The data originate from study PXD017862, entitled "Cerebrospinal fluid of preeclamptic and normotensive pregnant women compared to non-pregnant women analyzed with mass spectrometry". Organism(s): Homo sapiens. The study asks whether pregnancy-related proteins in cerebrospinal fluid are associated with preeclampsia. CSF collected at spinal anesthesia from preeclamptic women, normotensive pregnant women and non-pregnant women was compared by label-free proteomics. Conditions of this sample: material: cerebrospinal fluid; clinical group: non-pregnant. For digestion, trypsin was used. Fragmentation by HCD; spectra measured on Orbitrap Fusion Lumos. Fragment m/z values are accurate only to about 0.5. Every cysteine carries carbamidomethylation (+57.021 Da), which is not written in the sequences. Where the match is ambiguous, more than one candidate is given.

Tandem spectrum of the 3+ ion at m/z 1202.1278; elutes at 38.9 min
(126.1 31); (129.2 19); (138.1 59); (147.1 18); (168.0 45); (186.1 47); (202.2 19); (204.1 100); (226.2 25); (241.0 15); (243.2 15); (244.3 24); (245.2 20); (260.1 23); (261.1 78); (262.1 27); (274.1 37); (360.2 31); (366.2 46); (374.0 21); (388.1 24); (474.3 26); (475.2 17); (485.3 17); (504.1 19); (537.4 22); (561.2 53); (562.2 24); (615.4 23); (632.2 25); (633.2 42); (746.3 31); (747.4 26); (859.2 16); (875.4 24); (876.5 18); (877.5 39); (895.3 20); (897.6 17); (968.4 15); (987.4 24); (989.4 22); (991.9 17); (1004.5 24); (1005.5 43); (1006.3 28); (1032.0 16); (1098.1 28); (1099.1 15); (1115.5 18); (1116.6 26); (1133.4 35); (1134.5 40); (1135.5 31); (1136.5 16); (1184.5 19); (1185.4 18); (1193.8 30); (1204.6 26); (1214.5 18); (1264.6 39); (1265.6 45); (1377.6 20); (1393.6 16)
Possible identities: no confident match
Precursor neutral mass: 3603.362 Da